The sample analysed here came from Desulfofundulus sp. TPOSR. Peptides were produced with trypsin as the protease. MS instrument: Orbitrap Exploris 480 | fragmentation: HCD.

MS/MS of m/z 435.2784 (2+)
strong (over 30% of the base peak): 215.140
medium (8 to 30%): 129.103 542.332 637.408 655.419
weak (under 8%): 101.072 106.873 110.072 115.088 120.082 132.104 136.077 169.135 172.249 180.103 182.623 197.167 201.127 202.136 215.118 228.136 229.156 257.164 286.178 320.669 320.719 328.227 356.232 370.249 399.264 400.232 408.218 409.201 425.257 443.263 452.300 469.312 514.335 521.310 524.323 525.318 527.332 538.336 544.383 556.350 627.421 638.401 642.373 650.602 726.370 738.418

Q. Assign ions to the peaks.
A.
y2	215.14
b6	655.42
b5	542.33
b6-H2O	637.41
a6	627.42
b3	356.23
b5-H2O	524.32
internal VSVI	399.26
y5	514.34
internal VSV	286.18
b4	443.26
y3	328.23
b6-NH3	638.40
Imm-Q	101.07
b4-H2O	425.26
b2	257.16
internal QV	228.14

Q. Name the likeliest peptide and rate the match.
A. KQVSVIPV
P(correct): 98%